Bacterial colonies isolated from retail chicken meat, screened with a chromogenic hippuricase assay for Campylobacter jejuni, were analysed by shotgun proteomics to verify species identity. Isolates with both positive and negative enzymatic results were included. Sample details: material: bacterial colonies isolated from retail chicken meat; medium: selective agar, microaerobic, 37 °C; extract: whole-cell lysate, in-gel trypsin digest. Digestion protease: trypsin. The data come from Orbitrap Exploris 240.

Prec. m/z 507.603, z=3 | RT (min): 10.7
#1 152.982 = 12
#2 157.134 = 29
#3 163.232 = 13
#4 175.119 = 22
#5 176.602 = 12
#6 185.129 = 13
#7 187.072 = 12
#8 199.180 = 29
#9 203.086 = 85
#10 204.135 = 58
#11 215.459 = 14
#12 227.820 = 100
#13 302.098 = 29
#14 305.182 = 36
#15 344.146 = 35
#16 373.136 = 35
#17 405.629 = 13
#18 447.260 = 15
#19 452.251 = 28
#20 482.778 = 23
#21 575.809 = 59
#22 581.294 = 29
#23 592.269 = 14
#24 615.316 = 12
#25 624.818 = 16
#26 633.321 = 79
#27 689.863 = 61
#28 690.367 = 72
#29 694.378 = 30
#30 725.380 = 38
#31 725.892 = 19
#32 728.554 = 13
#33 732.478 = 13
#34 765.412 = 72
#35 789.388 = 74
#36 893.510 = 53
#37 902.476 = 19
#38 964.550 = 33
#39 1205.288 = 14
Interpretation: AALDDAAKAIEFTGK
Certainty: 0.99
Modifications: none; Formula: C67H109N17O23; Theoretical neutral mass: 1519.7882 Da; Intensity explained: 63%; Cleavages seen: 12 of 14; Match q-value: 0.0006; Neutral mass: 1519.787 Da
Fragment annotation:
#1 152.982 = 12 unknown
#2 157.134 = 29 internal AL-28
#3 163.232 = 13 unknown
#4 175.119 = 22 unknown
#5 176.602 = 12 unknown
#6 185.129 = 13 internal AL
#7 187.072 = 12 internal DA
#8 199.180 = 29 unknown
#9 203.086 = 85 unknown
#10 204.135 = 58 y2
#11 215.459 = 14 unknown
#12 227.820 = 100 unknown
#13 302.098 = 29 internal DDA
#14 305.182 = 36 y3
#15 344.146 = 35 internal LDD
#16 373.136 = 35 internal DDAA
#17 405.629 = 13 unknown
#18 447.260 = 15 y8^2
#19 452.251 = 28 y4
#20 482.778 = 23 y9^2
#21 575.809 = 59 y11^2
#22 581.294 = 29 y5
#23 592.269 = 14 unknown
#24 615.316 = 12 unknown
#25 624.818 = 16 unknown
#26 633.321 = 79 y12^2
#27 689.863 = 61 y13^2
#28 690.367 = 72 y13^2 iso1
#29 694.378 = 30 y6
#30 725.380 = 38 y14^2
#31 725.892 = 19 unknown
#32 728.554 = 13 unknown
#33 732.478 = 13 unknown
#34 765.412 = 72 y7
#35 789.388 = 74 unknown
#36 893.510 = 53 y8
#37 902.476 = 19 unknown
#38 964.550 = 33 y9
#39 1205.288 = 14 unknown